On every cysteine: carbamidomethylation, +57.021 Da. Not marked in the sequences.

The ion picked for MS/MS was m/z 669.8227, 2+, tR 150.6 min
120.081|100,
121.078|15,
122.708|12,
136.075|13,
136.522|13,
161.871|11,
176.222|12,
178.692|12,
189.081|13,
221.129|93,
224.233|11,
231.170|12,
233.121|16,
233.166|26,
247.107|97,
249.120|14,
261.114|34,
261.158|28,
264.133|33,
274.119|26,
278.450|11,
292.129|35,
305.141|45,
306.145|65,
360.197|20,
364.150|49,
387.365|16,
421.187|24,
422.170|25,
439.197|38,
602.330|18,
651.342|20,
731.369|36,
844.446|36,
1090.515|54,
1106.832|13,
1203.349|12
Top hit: TFDMIEEIANR
Match confidence: near certain
Alternative assignments: nothing close
Chemical formula: C57H91N15O20S
Precursor mass error: +1.7 ppm
Cleavages seen: 6 of 10
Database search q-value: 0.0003
Precursor neutral mass: 1337.631 Da
Residues whose order the peaks leave open: T1-F2, E7-I8, A9-R11
Matched peaks: immonium F 120.081, a2 221.129, b2 249.120, y3 360.197, b3 364.150, y5 602.330, y6 731.369, y7 844.446, y9 1090.515

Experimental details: Material from Physcomitrium patens was analysed. Conditions of this sample: material: protonema; treatment: high light; time: 1 h; mixed genotypes: wild type background (plastid roGFP2 sensor line) and gr1 knockout. The digest was prepared with trypsin. Run on Q Exactive, fragmented with HCD.